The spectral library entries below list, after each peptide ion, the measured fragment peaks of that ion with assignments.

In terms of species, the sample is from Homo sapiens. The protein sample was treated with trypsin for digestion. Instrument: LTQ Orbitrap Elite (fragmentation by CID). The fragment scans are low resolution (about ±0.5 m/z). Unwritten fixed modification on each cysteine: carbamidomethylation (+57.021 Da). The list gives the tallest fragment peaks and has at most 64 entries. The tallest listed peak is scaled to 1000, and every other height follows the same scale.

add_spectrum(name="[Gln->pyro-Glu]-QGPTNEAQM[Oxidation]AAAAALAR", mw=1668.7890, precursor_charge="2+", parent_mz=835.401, peak_list={
    359.24: (304, "y3+"),
    430.23: (398, "y4+"),
    501.32: (219, "y5+"),
    530.26: 90,
    572.38: (323, "y6+"),
    573.40: (113, "y6+ iso1"),
    610.31: (201, "b6+"),
    643.46: (151, "y7+"),
    652.49: (103, "y13++"),
    664.34: (120, "b7-NH3+"),
    665.32: 156,
    681.06: 146,
    684.32: 91,
    698.43: 80,
    701.57: 90,
    702.51: 96,
    714.33: (275, "y8+"),
    715.35: (84, "y8+ iso1"),
    745.16: 92,
    746.36: 130,
    747.41: 116,
    751.73: 231,
    753.43: 83,
    754.44: 146,
    755.37: 101,
    756.29: 124,
    764.40: 84,
    767.71: 90,
    772.34: 89,
    773.30: 107,
    774.39: 145,
    791.43: (154, "b8-H2O+"),
    792.32: 127,
    808.36: 93,
    809.32: (122, "b8+"),
    810.12: (79, "b8+ iso1"),
    813.72: 123,
    816.54: 220,
    817.48: 1000,
    818.51: 920,
    819.39: 127,
    825.47: 86,
    826.33: (120, "precursor-H2O++"),
    861.45: (151, "y9+"),
    862.51: (83, "y9+ iso1"),
    956.51: (110, "b9+"),
    989.54: (177, "y10+"),
    990.63: (83, "y10+ iso1"),
    1027.48: (180, "b10+"),
    1028.55: (95, "b10+ iso1"),
    1060.68: (217, "y11+"),
    1098.48: (268, "b11+"),
    1099.52: (98, "b11+ iso1"),
    1100.65: 80,
    1169.47: (349, "b12+"),
    1170.56: (150, "b12+ iso1"),
    1189.59: (142, "y12+"),
    1240.55: (358, "b13+"),
    1241.75: 172,
    1311.69: (382, "b14+"),
    1312.75: (196, "b14+ iso1"),
    1424.71: (108, "b15+"),
    1425.75: (114, "b15+ iso1"),
    1495.87: 84
})
Assignment confidence: very high